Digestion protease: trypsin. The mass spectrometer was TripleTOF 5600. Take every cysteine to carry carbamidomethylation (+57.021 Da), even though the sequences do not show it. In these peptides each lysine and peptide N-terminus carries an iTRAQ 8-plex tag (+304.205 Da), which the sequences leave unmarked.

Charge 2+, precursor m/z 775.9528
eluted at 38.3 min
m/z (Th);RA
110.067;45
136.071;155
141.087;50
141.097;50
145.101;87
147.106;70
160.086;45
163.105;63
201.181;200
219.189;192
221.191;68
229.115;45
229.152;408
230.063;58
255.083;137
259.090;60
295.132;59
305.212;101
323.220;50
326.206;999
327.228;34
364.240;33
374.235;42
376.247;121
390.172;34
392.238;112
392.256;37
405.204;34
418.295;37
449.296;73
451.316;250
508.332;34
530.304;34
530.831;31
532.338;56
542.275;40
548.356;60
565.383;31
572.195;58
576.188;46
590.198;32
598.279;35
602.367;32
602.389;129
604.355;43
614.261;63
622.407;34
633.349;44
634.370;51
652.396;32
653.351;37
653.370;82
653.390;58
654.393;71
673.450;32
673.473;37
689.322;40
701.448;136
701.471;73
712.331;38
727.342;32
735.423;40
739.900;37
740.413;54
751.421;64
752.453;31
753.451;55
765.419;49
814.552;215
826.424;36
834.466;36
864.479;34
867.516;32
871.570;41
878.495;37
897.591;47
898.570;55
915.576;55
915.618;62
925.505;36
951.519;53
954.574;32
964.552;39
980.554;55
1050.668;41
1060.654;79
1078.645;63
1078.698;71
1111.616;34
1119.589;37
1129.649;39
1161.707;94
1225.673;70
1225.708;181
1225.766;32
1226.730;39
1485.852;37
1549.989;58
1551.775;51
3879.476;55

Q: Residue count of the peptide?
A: Residues: 11.

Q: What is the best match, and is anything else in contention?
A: SPIVITYM(+15.99)PPI
Match confidence: confident

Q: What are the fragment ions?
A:
| m/z | ion |
|---|---|
| 229.152 | y(2) |
| 326.206 | y(3) |
| 392.238 | b(1) |
| 602.389 | b(3) |
| 701.448 | b(4) |
| 915.576 | b(6) |
| 1078.645 | b(7) |
| 1225.673 | b(8) |
| 1060.654 | b(7)-H2O |
| 673.450 | a(4) |
| 305.212 | intact tag |